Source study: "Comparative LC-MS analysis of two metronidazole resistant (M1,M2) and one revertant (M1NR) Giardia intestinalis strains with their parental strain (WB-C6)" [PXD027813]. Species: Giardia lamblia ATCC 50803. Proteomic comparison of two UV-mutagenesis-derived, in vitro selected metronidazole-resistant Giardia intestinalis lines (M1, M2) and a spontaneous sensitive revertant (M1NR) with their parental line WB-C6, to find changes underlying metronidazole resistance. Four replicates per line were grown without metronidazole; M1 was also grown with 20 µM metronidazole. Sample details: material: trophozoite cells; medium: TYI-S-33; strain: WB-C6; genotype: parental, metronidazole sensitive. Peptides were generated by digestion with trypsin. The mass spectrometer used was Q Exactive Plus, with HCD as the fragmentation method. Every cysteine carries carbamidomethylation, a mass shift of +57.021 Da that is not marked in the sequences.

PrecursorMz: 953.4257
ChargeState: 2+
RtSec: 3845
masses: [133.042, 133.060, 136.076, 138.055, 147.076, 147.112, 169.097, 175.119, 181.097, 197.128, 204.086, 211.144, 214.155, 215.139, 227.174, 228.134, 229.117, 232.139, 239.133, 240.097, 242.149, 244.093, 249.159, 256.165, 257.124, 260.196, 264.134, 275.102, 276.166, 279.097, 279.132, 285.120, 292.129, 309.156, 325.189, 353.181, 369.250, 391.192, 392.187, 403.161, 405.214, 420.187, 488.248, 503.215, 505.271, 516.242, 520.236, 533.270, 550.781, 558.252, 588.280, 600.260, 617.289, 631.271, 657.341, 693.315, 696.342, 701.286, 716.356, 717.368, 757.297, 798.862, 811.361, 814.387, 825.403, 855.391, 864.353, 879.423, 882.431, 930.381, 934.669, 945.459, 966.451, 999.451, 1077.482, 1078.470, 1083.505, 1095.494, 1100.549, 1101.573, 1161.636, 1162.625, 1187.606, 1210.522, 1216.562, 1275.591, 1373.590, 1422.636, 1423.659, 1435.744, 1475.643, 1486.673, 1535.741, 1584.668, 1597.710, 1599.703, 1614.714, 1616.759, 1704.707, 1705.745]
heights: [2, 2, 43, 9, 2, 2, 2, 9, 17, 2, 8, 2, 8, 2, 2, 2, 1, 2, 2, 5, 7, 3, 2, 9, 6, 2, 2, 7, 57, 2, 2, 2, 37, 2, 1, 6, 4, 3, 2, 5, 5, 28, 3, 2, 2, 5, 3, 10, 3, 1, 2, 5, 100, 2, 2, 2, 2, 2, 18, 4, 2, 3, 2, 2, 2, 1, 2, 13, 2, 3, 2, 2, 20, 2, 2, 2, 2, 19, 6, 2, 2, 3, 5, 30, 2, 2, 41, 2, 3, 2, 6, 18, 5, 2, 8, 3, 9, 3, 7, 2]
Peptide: YQQLYDESYVPEDTR
Confidence in the match: near certain
Mods: none
Mass error: -3.1 ppm
Share of listed intensity explained: 73%
Backbone bonds with an ion: 13 of 14
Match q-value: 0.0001
Protein: Uncharacterized protein (GL50803_0016926, A8BKU9)
Location: 364-378
Taxon: Giardia intestinalis
Neutral mass: 1904.837 Da
Assigned peaks: 136.076 = imm(Y) | 175.119 = y1 | 197.128 = int VP | 214.155 = int QL-CO | 242.149 = int QL | 257.124 = int QQ | 264.134 = a2 | 275.102 = b2-NH3 | 276.166 = y2 | 279.097 = int YD | 292.129 = b2 | 391.192 = y3 | 403.161 = b3-NH3 | 405.214 = int QLY | 420.187 = b3 | 516.242 = b4-NH3 | 520.236 = y4 | 533.270 = b4 | 600.260 = y5-NH3 | 617.289 = y5 | 716.356 = y6 | 798.862 = y13-H2O++ | 811.361 = b6 | 879.423 = y7 | 966.451 = y8 | 1077.482 = y9-H2O | 1078.470 = y9-NH3 | 1095.494 = y9 | 1210.522 = y10 | 1373.590 = y11 | 1486.673 = y12 | 1597.710 = y13-NH3 | 1614.714 = y13